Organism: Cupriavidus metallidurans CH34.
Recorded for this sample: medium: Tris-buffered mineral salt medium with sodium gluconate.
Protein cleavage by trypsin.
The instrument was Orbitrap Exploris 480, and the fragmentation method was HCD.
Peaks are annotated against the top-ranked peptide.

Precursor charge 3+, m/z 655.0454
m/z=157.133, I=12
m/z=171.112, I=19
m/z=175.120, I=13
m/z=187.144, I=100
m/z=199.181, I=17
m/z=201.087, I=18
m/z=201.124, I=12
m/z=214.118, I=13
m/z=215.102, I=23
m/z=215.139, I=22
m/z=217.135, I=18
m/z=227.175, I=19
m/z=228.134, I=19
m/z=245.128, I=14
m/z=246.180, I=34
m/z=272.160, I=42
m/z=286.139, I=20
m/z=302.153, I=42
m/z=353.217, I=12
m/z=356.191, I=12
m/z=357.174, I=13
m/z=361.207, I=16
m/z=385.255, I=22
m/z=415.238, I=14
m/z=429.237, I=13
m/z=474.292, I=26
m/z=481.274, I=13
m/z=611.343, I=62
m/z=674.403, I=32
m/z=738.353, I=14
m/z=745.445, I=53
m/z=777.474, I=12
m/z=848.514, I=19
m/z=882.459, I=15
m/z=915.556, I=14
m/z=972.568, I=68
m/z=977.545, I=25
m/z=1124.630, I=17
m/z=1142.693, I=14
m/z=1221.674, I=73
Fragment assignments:
175.120: y1
385.255: y3
777.474: y7
848.514: y8
977.545: y9
1124.630: y10
1221.674: y11
611.343: y11²⁺
215.139: b2
272.160: b3
187.144: a2
171.112: internal LG
199.181: internal LL-CO
201.087: internal EA
217.135: internal PF-CO
227.175: internal LL
245.128: internal PF
302.153: internal LGM
415.238: internal LGML
Interpretation: TLGMLLLPFEAGHVVPLR, probability 0.99
Chemical formula: C92H151N23O22S
Explained intensity: 56%
Cleavages seen: 9 of 17
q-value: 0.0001
From protein: Methylase of polypeptide chain release factors (hemK1, Q1LJI4)
Protein's organism: Cupriavidus metallidurans
Order not shown by the fragments: T1-L2, M4-L7, G12-V15, P16-L17